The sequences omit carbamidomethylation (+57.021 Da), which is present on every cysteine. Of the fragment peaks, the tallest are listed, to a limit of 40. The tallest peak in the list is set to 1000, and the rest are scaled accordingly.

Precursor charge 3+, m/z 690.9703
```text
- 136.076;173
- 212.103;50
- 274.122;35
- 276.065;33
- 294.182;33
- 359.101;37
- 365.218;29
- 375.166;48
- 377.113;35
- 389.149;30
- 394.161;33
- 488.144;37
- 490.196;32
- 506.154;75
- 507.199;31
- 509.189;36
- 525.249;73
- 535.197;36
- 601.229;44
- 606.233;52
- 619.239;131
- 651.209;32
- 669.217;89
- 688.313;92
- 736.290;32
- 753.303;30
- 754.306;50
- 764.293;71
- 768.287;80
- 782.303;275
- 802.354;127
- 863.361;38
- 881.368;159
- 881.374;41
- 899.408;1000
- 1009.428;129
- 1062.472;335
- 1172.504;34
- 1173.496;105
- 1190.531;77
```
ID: ICDTEYVQYPNYCAFK (99%)
Chemical formula: C93H131N21O29S2
Monoisotopic mass: 2069.8863 Da
Error: +1.3 ppm
Matched intensity: 88%
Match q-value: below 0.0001
Measured neutral mass: 2069.889 Da
Stretches of unproven order: I1-C2, F15-K16
Fragment assignments: 899.408: y_7; 1062.472: y_8; 782.303: b_6; 136.076: imm(Y); 619.239: b_5; 1009.428: b_8; 802.354: y_6; 1173.496: y_9-NH3; 688.313: y_5; 1190.531: y_9; 506.154: internal-CDTE; 525.249: y_4; 764.293: b_6-H2O; 606.233: internal-PNYCA; 212.103: internal-PN; 754.306: a_6; 375.166: internal-YPN; 601.229: b_5-H2O; 881.374: b_7; 863.361: b_7-H2O; 359.101: internal-CDT-H2O; 509.189: internal-DTEY; 535.197: internal-PNYC; 274.122: b_2; 377.113: internal-CDT; 1172.504: b_9; 294.182: y_2; 276.065: internal-CD; 394.161: internal-TEY; 490.196: b_4; 753.303: internal-PNYCAF; 389.149: b_3; 365.218: y_3

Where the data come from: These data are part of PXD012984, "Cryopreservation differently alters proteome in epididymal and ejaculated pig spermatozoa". Organism(s): Sus scrofa domesticus. The study compares the proteome of fresh and frozen-thawed boar spermatozoa taken from the cauda epididymis and from the ejaculate of the same boars, which differ in how well they survive freezing. Four sperm sources (fresh and frozen-thawed, epididymal and ejaculated) were quantified by SWATH with three technical replicates each. Protease used: trypsin. Tandem mass spectra were obtained on TripleTOF 5600.